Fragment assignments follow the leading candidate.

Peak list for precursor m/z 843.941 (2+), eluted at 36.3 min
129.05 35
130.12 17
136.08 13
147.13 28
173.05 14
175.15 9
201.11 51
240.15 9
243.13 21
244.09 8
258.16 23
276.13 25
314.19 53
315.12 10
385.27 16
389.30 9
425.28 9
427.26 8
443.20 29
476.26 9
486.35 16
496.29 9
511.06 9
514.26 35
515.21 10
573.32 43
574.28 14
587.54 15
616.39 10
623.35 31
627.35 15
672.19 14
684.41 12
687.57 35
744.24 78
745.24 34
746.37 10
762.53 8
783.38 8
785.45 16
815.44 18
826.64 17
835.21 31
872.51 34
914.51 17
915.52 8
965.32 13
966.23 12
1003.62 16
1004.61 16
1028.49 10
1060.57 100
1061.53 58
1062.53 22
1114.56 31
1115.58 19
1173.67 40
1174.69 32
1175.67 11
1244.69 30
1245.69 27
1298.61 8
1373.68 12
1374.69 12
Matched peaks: y1 +K 147.13; y2 +E 276.13; y3 +L 389.30; y4 +S 476.26; y5 +P 573.32; y8 +KGN 872.51; y9 +M 1003.62; y10 +G 1060.57; y11 +L 1173.67; y11^2 587.54; y12 +A 1244.69; y13 +E 1373.68; b2 +AE 201.11; b3 +L 314.19; b4 +E 443.20; b5 +A 514.26; b6 +L 627.35; b7 +G 684.41; b8 +M 815.44; b11 +KGN 1114.56; b13 +PS 1298.61; y1-H2O 129.05; y2-H2O 258.16; b4-H2O 425.28; b5-H2O 496.29; a2 173.05; a5 486.35; y13^2 or y6 687.57; y14^2 or y7 744.24; precursor-H2O^2 835.21; b5 M+1 515.21; y5 M+1 574.28; y10 M+1 1061.53; b11 M+1 1115.58; y11 M+1 1174.69; y12 M+1 1245.69; y13 M+1 1374.69
Leading candidate: AELEALGMKGNPSLEK
Confidence: 99%
Elemental formula: C72H123N19O25S
Calculated mass: 1685.8658 Da
Cleavages seen: 12 of 15
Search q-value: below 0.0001
Protein: HIRA-interacting protein 3 (Hirip3, Q8BLH7)
Residues: 506-521
Observed mass: 1685.867 Da

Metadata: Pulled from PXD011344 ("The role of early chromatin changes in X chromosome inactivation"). The sample was prepared from Mus musculus. Conditions of this sample: strain: TX1072 female embryonic stem cell line or derived clone; material: embryonic stem cell nuclear extract; extract: anti-FLAG immunoprecipitation, on-bead digest. Enzymatic digestion was performed using trypsin. Note that the data were acquired on Orbitrap Fusion with HCD fragmentation. Expect fragment mass errors of up to 0.5 m/z.